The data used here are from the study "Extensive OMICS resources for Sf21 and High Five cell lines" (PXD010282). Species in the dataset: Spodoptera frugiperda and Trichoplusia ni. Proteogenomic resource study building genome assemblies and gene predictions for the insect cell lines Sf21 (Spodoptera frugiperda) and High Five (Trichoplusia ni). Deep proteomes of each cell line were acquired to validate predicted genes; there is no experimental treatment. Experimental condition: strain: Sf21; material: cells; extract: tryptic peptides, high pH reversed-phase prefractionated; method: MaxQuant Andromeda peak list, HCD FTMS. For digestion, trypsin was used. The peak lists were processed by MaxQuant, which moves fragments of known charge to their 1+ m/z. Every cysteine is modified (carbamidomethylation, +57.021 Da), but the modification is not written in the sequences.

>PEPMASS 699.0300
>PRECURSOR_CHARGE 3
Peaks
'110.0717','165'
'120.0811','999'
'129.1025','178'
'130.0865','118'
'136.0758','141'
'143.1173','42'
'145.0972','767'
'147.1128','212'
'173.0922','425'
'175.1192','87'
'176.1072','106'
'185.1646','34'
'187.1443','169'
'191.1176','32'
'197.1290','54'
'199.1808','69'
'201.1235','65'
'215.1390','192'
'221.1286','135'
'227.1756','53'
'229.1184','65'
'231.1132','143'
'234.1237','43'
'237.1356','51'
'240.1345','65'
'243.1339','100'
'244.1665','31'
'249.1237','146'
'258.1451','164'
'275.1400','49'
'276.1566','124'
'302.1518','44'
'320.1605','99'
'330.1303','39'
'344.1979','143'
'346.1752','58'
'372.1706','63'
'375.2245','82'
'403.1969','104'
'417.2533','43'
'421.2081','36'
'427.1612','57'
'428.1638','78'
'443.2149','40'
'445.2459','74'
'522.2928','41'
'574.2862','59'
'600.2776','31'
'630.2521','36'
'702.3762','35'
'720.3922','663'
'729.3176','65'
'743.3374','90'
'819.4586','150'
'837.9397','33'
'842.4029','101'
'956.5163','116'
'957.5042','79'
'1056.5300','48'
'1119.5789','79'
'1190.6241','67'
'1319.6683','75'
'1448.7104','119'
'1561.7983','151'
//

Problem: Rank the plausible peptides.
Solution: TAFTILEEAYHVPTFVEK
Match confidence: confident

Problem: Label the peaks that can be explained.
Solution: imm H at 110.0717 | imm F at 120.0811 | y1-H2O+ at 129.1025 | y1-NH3+ at 130.0865 | imm Y at 136.0758 | a2+ at 145.0972 | y1+ at 147.1128 | b2+ at 173.0922 | int. TI-CO at 187.1443 | int. VP at 197.1290 | int. IL-CO at 199.1808 | int. VE-CO at 201.1235 | int. TI at 215.1390 | int. FT-CO at 221.1286 | int. IL at 227.1756 | int. VE at 229.1184 | int. FT-H2O at 231.1132 | int. HV at 237.1356 | int. LE at 243.1339 | int. FT at 249.1237 | y2-H2O+ at 258.1451 | y2+ at 276.1566 | b3-H2O+ at 302.1518 | b3+ at 320.1605 | int. EEA at 330.1303 | int. PTF at 346.1752 | int. LEE at 372.1706 | y3+ at 375.2245 | b4-H2O+ at 403.1969 | b4+ at 421.2081 | int. LEEA at 443.2149 | int. VPTF at 445.2459 | y4+ at 522.2928 | int. PTFVE at 574.2862 | y6-H2O+ at 702.3762 | y6+ at 720.3922 | y7+ at 819.4586 | y14++ at 837.9397 | y8+ at 956.5163 | y8+ 13C at 957.5042 | y9+ at 1119.5789 | y10+ at 1190.6241 | y11+ at 1319.6683 | y12+ at 1448.7104 | y13+ at 1561.7983

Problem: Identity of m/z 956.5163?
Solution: Assignment for m/z 956.5163: y8+, i.e. the last 8 residues (HVPTFVEK), charge 1+.

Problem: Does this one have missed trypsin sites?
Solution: No missed sites.